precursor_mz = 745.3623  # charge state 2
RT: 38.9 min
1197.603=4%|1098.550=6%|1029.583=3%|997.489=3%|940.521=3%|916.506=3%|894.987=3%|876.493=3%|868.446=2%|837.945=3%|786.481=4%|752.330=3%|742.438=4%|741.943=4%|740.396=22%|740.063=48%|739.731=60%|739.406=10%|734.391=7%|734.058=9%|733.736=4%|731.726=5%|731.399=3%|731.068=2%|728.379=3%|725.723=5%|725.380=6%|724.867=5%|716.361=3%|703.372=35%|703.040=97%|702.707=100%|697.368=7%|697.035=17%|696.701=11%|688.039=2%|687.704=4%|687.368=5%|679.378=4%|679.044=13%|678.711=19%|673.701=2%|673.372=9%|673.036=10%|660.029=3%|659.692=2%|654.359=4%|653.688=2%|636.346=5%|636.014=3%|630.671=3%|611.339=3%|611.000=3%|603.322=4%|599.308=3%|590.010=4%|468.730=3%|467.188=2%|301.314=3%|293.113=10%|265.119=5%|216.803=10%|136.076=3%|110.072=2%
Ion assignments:
ion	m/z
y5	654.36
y7 +DV	868.45
y8 +E	997.49
y9 +T	1098.55
y10 +V	1197.60
y10 2+	599.31
b2 +YE	293.11
y5-H2O	636.35
a2	265.12
immonium Y	136.08
Peptide candidates: {"YEVTEDVYTSRK": 0.90}
Monoisotopic mass: 1488.7096 Da; Error: +0.3 ppm; Bonds covered: 5 of 11; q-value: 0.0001; Measured neutral mass: 1488.710 Da; Order not fixed by the main ion series: Y1-E2, D6-V7, Y8-K12

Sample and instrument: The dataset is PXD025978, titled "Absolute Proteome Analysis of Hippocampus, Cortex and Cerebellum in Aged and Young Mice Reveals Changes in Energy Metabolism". The sample was obtained from Mus musculus. Label-free total protein approach proteomics comparing young (1 month) and aged (22 month) mouse brains. Hippocampus, frontal cortex and cerebellum from five animals per age group were analysed to assess age-related changes in energy metabolism and neurotransmission proteins. Recorded for this sample: strain: C57BL/10J; extract: SDS lysate, MED FASP LysC and trypsin digest. The proteins underwent trypsin digestion. MS/MS on Q Exactive HF, fragmentation by HCD.